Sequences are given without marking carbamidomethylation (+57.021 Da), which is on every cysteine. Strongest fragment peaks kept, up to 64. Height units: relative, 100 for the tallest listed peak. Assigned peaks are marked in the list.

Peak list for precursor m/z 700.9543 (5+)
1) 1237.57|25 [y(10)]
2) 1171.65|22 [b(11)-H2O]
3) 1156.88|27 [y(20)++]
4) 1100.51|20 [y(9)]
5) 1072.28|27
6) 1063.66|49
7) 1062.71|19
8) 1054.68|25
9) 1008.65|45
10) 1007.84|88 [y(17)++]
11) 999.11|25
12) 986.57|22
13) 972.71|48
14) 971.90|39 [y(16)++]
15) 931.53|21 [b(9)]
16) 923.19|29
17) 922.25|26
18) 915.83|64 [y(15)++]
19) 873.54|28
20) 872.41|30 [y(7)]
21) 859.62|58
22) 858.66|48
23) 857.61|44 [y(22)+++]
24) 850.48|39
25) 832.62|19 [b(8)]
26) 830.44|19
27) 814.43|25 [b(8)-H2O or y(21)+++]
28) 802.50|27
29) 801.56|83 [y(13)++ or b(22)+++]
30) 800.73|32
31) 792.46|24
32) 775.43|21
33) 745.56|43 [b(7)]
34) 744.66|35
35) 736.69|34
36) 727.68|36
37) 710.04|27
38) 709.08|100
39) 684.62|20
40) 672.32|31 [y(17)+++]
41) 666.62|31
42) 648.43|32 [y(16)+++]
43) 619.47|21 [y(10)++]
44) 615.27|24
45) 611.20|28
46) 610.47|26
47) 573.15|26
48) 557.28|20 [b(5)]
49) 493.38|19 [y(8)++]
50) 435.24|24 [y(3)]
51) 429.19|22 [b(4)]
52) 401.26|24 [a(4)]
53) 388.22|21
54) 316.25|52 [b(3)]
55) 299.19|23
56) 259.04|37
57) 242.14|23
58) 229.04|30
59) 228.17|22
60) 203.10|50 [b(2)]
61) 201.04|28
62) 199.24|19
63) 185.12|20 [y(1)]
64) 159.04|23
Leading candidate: MALIQMGSVEEAVQALIDLHNHDLGENHHLR(+10)
Confidence: confident, 99%
Modifications: a heavy SILAC label on R31; Calculated monoisotopic mass: 3499.7328 Da; Mass error: +0.7 ppm; Explained intensity: 41%; Source protein: Polypyrimidine tract-binding protein 1 (PTBP1, P26599); Location: 519-549; Species: Homo sapiens

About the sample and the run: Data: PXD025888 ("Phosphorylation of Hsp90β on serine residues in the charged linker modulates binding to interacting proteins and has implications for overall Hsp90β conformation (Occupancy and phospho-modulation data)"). The sample was taken from Homo sapiens. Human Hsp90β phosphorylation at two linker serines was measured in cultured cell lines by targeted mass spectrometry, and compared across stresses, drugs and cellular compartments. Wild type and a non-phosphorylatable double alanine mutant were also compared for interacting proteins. The spectra were recorded on Orbitrap Fusion. MS2 resolution: low (0.5 m/z tolerance).